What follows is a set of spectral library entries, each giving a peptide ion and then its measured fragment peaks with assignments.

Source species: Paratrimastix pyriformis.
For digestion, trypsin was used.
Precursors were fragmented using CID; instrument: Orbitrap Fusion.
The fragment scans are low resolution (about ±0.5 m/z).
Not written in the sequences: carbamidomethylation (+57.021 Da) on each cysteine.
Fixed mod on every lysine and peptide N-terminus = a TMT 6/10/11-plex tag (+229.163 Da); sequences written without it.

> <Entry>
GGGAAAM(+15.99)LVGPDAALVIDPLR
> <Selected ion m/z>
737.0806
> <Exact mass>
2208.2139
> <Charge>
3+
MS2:
- m/z=341.2 | i=33
- m/z=376.3 | i=72
- m/z=381.3 | i=190 | ion=b7(2+)
- m/z=385.3 | i=265 | ion=y3
- m/z=412.3 | i=57
- m/z=437.9 | i=287 | ion=b8(2+)
- m/z=487.4 | i=267 | ion=b9(2+)
- m/z=489.3 | i=65
- m/z=500.3 | i=592 | ion=y4
- m/z=501.4 | i=191 | ion=y4+i
- m/z=505.2 | i=35
- m/z=515.9 | i=245 | ion=b10(2+)
- m/z=525.1 | i=34
- m/z=543.3 | i=50 | ion=b5
- m/z=590.6 | i=239 | ion=y11(2+)
- m/z=613.4 | i=293 | ion=y5
- m/z=614.4 | i=244
- m/z=618.9 | i=247 | ion=y12(2+)
- m/z=621.6 | i=48
- m/z=624.4 | i=39
- m/z=657.2 | i=153 | ion=b13(2+)
- m/z=657.8 | i=88
- m/z=665.9 | i=50
- m/z=668.3 | i=54
- m/z=669.0 | i=35
- m/z=674.4 | i=37
- m/z=675.7 | i=56
- m/z=692.6 | i=183
- m/z=693.3 | i=280 | ion=b14(2+)
- m/z=706.1 | i=54
- m/z=712.3 | i=280 | ion=y6
- m/z=713.5 | i=112
- m/z=716.0 | i=42
- m/z=719.2 | i=52
- m/z=720.0 | i=40
- m/z=725.2 | i=38 | ion=y14(2+)
- m/z=728.5 | i=42
- m/z=749.7 | i=320 | ion=b15(2+)
- m/z=761.3 | i=134 | ion=b7
- m/z=768.4 | i=43
- m/z=799.2 | i=999 | ion=b16(2+)
- m/z=800.5 | i=69
- m/z=825.4 | i=108 | ion=y7
- m/z=826.5 | i=59 | ion=y7+i
- m/z=844.4 | i=39
- m/z=852.5 | i=71
- m/z=853.6 | i=48
- m/z=855.8 | i=797 | ion=b17(2+)
- m/z=857.2 | i=48
- m/z=861.1 | i=239
- m/z=874.4 | i=64 | ion=b8
- m/z=875.3 | i=41 | ion=b8+i
- m/z=896.5 | i=67 | ion=y8
- m/z=897.7 | i=81
- m/z=918.1 | i=33
- m/z=973.6 | i=283 | ion=b9
- m/z=974.5 | i=122 | ion=b9+i
- m/z=983.7 | i=43
- m/z=1030.6 | i=140 | ion=b10
- m/z=1031.6 | i=62 | ion=b10+i
- m/z=1179.7 | i=101 | ion=y11
- m/z=1180.7 | i=122
- m/z=1236.8 | i=176 | ion=y12
- m/z=1237.9 | i=160 | ion=y12+i
//
P(correct): 99%